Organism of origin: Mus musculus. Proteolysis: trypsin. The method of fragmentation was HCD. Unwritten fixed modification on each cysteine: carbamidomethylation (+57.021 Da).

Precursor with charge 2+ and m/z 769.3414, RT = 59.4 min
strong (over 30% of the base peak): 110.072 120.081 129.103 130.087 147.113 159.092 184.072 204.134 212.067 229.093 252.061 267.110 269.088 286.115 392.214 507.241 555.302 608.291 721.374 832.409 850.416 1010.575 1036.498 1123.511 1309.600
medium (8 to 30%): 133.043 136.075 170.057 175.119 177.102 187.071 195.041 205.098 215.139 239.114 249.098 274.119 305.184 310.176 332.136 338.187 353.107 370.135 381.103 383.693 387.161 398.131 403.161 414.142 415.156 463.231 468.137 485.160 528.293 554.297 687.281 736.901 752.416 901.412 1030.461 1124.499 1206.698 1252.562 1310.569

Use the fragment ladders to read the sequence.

From precursor m/z 769.3414 and charge 2+, the neutral mass comes to 1536.668 Da.

y-ion series, C-terminus onward, starting at 19.018 (water plus a proton):
y1 147.113: +128.095 = K
y2 204.134: +57.021 = G
y3 305.184: +101.050 = T
y4 392.214: +87.030 = S
y5 507.241: +115.027 = D
y6 608.291: +101.050 = T
y7 721.374: +113.083 = L/I
y8 850.416: +129.042 = E
y9 1036.498: +186.082 = W
y10 1123.511: +87.013 = S
y11 1252.562: +129.051 = E
y12 1309.600: +57.038 = G
Subtracting the last y ion from MH+: 228.08 = a gap that may be M + P, or N + N (this step gives no order)

Beginning at a proton (1.007), read the b ions from the N-terminus:
b2 229.093: +228.086 = a gap that may be M + P, or N + N (this step gives no order)
b3 286.115: +57.022 = G
b4 415.156: +129.041 = E

Result: [gap 228.086]GESWELTDSTGK, incomplete where a mass is shown. L is written for L/I.

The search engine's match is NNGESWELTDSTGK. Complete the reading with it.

NN accounts for the 228.086 gap (calc. 228.086).
Total: 1536.669 Da calculated, 1536.668 Da from the precursor.

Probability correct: 0.99
Peaks accounted for:
147.113  y1
204.134  y2
305.184  y3
392.214  y4
507.241  y5
608.291  y6
721.374  y7
850.416  y8
1036.498  y9
1123.511  y10
1252.562  y11
1309.600  y12
229.093  b2
286.115  b3
415.156  b4
129.103  y1-H2O
130.087  y1-NH3
832.409  y8-H2O
212.067  b2-NH3
269.088  b3-NH3
398.131  b4-NH3
485.160  b5-NH3
387.161  a4
187.071  GE internal
215.139  LT internal
274.119  SW internal
403.161  ESW internal
159.092  Imm-W